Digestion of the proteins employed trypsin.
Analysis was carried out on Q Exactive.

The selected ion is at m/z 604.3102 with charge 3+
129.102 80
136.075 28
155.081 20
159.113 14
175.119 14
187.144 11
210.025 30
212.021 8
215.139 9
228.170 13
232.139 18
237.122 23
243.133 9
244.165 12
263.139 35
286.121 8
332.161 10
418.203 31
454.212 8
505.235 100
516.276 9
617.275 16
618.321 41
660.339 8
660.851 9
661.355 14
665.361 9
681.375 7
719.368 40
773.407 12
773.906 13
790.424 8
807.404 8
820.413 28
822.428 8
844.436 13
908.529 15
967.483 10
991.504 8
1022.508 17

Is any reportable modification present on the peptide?
No reportable modification.

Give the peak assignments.
* 175.12 = y1
* 232.14 = y2
* 418.20 = y4
* 505.24 = y5
* 618.32 = y6
* 719.37 = y7
* 820.41 = y8
* 967.48 = y9
* 228.17 = b2
* 681.38 = b7
* 844.44 = b8
* 991.50 = b9
* 155.08 = internal-PG
* 187.14 = internal-TL-CO
* 215.14 = internal-TL
* 286.12 = internal-PGM
* 332.16 = internal-PAY
* 454.21 = internal-PGMPA
* 617.28 = internal-PGMPAY
* 136.08 = immonium Y

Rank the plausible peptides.
VKPGMPAYFTTLSGEGR (prob. 0.99)